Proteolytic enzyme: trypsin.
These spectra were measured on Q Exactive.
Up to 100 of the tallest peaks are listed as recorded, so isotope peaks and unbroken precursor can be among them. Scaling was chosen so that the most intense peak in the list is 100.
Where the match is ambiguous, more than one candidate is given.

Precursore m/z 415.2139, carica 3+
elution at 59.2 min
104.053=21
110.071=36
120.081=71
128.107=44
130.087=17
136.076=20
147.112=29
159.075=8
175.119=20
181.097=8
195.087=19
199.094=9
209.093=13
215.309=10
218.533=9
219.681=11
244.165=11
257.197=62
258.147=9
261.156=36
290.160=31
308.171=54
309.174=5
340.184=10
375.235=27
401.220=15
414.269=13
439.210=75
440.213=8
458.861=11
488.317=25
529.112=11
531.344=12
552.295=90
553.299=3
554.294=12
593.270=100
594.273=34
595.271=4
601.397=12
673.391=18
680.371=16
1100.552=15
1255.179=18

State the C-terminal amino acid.
It is lysine (K).

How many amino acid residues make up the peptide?
Residues: 13.

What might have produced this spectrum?
  HGLMIVGGSMGGK, confident

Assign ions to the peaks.
imm. M = 104.05; imm. H = 110.07; y1-NH3 = 130.09; y1 = 147.11; b2 = 195.09; y3 = 261.16; b3-H2O = 290.16; b3 = 308.17; b3 M+1 = 309.17; internal MIVG = 401.22; b4 = 439.21; b4 M+1 = 440.21; b5 = 552.30; b5 M+1 = 553.30; y7 = 593.27; y7 M+1 = 594.27; y7 M+2 = 595.27

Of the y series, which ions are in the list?
y1, y3 and y7.